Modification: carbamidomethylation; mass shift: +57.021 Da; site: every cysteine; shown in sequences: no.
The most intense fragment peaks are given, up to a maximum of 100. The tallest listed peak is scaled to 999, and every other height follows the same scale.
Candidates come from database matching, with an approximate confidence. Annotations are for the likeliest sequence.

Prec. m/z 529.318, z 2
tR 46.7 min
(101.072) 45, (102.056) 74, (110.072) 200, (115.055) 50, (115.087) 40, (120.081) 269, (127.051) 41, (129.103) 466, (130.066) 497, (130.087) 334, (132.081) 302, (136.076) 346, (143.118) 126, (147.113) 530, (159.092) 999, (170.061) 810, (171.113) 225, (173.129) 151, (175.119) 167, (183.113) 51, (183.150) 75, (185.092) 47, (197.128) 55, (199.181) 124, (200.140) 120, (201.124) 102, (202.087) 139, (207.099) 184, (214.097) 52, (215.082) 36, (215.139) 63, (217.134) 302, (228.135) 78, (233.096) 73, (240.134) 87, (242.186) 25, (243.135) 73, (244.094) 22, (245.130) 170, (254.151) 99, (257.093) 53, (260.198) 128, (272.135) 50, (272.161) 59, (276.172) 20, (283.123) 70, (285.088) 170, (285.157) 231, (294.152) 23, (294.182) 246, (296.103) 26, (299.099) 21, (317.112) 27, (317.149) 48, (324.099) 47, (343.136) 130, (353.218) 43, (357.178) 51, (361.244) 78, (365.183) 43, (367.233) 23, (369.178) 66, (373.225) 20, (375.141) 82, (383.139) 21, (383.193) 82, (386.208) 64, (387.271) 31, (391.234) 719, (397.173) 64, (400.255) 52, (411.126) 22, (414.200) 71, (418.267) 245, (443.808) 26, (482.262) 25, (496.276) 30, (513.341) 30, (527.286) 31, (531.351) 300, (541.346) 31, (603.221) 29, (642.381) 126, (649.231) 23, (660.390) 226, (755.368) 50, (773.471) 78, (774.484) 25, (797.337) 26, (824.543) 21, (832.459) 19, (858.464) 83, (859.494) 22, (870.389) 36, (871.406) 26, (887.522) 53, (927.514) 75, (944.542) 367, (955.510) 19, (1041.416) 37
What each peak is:
147.113	y1 +K
260.198	y2 +L
361.244	y3 +T
418.267	y4 +G
531.351	y5 +L
660.390	y6 +E
773.471	y7 +L
887.522	y8 +N
944.542	y9 +G
171.113	b2 +IG
285.157	b3 +N
527.286	b5 +LE
129.103	y1-H2O
130.087	y1-NH3
242.186	y2-H2O
400.255	y4-H2O
513.341	y5-H2O
642.381	y6-H2O
927.514	y9-NH3
143.118	a2
254.151	internal-LGT-H2O
272.161	internal-LGT
357.178	internal-NLE
414.200	internal-GNLE
102.056	immonium E
Call: IGNLELGTLK - 99%
Mods: none | Chemical formula: C47H84N12O15 | Matched intensity: 32% | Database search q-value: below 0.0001 | Observed mass: 1056.621 Da

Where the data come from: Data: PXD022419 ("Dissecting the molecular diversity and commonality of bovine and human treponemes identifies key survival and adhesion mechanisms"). Conditions of this sample: material: cell pellet. Cleaved with trypsin. The experiment used Q Exactive as its mass spectrometer.